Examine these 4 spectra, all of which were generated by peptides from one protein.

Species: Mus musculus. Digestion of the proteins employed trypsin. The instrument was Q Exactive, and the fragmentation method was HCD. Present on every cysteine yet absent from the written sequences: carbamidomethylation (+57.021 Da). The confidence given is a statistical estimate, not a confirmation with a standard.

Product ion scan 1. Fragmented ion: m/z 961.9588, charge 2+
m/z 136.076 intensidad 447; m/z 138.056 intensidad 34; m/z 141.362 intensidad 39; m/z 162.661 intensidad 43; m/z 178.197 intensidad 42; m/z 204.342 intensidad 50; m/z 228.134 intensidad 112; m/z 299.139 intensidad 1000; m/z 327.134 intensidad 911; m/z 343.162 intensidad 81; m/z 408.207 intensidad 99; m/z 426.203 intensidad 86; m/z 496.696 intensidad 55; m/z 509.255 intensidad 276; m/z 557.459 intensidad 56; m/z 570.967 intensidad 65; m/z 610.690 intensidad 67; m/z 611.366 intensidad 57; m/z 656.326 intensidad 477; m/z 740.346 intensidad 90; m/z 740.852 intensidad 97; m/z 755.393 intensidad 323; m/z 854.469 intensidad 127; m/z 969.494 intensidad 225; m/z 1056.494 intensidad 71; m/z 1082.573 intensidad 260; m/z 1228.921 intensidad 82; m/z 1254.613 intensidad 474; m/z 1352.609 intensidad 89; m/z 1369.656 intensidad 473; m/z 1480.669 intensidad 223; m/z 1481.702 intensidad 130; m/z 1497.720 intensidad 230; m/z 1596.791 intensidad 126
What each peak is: a2+ at 299.139 | b2+ at 327.134 | y6+ at 656.326 | y12+ at 1254.613 | y13+ at 1369.656 | imm Y at 136.076 | y7+ at 755.393 | y5+ at 509.255 | y10+ at 1082.573 | y14+ at 1497.720 | y9+ at 969.494 | y14-NH3+ at 1480.669 | y8+ at 854.469 | y15+ at 1596.791 | int VQ at 228.134 | y4+ at 408.207 | y14-NH3++ at 740.852 | y14-H2O++ at 740.346 | y13-NH3+ at 1352.609 | b3+ at 426.203 | int VQD at 343.162
Best hit: YYVQDGDLDVVFTSSSK
Posterior probability: 99%

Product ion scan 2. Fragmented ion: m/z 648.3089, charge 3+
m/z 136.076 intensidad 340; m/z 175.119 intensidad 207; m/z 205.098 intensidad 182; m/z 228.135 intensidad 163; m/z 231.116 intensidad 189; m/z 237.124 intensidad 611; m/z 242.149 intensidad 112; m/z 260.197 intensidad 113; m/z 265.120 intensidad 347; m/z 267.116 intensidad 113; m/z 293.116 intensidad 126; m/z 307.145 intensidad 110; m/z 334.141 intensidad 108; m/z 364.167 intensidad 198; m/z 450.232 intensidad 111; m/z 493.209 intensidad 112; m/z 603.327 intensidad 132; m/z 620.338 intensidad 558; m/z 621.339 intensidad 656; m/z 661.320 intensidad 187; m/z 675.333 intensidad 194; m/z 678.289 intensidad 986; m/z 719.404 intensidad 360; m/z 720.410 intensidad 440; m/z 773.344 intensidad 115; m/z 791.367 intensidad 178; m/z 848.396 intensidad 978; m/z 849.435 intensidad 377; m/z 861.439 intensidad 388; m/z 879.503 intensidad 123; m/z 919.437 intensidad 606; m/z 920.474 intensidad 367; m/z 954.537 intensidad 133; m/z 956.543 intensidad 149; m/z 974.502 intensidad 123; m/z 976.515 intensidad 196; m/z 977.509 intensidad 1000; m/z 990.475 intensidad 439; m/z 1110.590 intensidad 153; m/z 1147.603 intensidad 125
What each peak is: y6+ at 678.289 | y8+ at 848.396 | a2+ at 237.124 | y9+ at 919.437 | y10+ at 990.475 | b2+ at 265.120 | imm Y at 136.076 | y3+ at 364.167 | y7+ at 791.367 | int GLG at 228.135 | int AGL at 242.149 | y4+ at 493.209 | y2+ at 307.145 | b3-H2O+ at 334.141
Best hit: TYSIGVCTAAAGLGQEGCK
Posterior probability: 99%
Probable second peptide in the scan: FGLGAEVGISTSR (2+), giving y1+ at 175.119 | b2+ at 205.098 | y4+ at 450.232 | y6+ at 620.338 | y7+ at 719.404 | y10+ at 976.515

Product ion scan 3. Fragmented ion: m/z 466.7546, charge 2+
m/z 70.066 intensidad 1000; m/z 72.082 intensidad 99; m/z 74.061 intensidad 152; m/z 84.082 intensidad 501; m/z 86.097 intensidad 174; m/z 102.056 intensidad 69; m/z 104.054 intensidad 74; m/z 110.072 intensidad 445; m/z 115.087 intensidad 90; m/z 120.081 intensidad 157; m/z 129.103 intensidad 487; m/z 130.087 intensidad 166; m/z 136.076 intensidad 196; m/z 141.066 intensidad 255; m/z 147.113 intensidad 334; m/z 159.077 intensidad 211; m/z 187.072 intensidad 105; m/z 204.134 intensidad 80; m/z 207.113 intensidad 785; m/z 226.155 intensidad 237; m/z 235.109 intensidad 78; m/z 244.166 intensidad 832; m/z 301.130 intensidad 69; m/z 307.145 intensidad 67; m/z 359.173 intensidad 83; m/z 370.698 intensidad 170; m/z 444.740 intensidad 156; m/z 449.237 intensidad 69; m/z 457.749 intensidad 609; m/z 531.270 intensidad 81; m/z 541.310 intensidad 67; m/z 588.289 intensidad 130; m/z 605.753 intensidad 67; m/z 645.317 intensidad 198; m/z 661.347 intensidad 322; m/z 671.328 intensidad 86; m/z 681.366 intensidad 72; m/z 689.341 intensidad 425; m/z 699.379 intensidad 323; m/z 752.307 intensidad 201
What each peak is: imm P at 70.066 | y2+ at 244.166 | parent-H2O++ at 457.749 | imm K-NH3 at 84.082 | y1-H2O+ at 129.103 | b7+ at 689.341 | y1+ at 147.113 | a7+ at 661.347 | y2-H2O+ at 226.155 | y1-NH3+ at 130.087 | imm T at 74.061 | b6+ at 588.289 | imm V at 72.082 | b7-H2O+ at 671.328 | b5+ at 531.270 | imm M at 104.054
Best hit: RGVSMGTPK
Posterior probability: 99%

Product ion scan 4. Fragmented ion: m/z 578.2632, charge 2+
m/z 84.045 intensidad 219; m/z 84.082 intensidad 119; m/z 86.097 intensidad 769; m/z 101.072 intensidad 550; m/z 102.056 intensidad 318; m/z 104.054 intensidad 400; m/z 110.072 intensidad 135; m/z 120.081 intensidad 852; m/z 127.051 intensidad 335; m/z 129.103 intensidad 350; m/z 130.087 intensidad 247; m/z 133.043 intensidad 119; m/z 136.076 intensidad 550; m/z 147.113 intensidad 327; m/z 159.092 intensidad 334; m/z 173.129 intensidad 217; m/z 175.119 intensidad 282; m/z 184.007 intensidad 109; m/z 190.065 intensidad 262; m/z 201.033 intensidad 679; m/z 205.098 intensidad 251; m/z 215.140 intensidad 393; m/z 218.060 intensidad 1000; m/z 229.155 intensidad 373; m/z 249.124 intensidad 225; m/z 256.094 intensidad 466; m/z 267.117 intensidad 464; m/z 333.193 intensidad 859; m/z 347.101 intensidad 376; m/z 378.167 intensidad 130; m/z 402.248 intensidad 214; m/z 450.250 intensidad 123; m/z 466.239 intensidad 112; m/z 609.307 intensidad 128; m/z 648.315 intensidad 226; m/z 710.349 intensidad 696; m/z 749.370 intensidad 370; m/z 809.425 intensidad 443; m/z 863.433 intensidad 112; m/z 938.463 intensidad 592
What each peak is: b2+ at 218.060 | y2+ at 333.193 | imm F at 120.081 | y5+ at 710.349 | y7+ at 938.463 | y6+ at 809.425 | b3+ at 347.101 | y1-H2O+ at 129.103 | imm W at 159.092 | y1+ at 147.113 | imm E at 102.056 | a2+ at 190.065 | y1-NH3+ at 130.087 | int TF at 249.124 | imm E-H2O at 84.045 | int TFE at 378.167 | y4+ at 609.307 | imm K-NH3 at 84.082 | imm C(cam) at 133.043
Best hit: GCEVTFEWK
Posterior probability: 99%

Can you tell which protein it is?
Cation-independent mannose-6-phosphate receptor (Igf2r, Q07113).